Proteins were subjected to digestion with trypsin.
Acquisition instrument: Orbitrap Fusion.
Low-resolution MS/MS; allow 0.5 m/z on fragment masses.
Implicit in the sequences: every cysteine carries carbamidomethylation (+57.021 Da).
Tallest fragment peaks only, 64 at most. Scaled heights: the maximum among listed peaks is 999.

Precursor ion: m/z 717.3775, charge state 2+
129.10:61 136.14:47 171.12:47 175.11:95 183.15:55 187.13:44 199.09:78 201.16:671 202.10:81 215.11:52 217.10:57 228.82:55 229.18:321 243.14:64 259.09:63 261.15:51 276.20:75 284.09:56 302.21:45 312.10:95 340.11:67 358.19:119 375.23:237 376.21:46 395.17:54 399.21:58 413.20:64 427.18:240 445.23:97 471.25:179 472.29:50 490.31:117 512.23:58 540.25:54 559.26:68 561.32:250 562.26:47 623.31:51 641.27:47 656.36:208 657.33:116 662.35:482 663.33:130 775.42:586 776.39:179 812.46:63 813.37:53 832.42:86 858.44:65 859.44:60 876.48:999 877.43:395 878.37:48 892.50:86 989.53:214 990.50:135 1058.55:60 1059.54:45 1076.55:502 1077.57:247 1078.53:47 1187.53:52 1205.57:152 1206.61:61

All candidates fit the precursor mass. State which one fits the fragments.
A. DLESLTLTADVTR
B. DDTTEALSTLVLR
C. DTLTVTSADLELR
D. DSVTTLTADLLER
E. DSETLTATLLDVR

Answer: A
How many b and y ions match? 15 for A, 2 for B, 2 for C, 2 for D and 2 for E.

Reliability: 99%
Identified fragments: 175.11 (y1), 276.20 (y2), 375.23 (y3), 490.31 (y4), 561.32 (y5), 662.35 (y6), 775.42 (y7), 876.48 (y8), 989.53 (y9), 1076.55 (y10), 1205.57 (y11), 229.18 (b2), 358.19 (b3), 445.23 (b4), 259.09 (y2-NH3), 858.44 (y8-H2O), 1058.55 (y10-H2O), 1187.53 (y11-H2O), 340.11 (b3-H2O), 427.18 (b4-H2O), 540.25 (b5-H2O), 641.27 (b6-H2O), 201.16 (a2), 376.21 (y3 iso1), 562.26 (y5 iso1), 663.33 (y6 iso1), 776.39 (y7 iso1), 877.43 (y8 iso1), 990.50 (y9 iso1), 1077.57 (y10 iso1), 1206.61 (y11 iso1)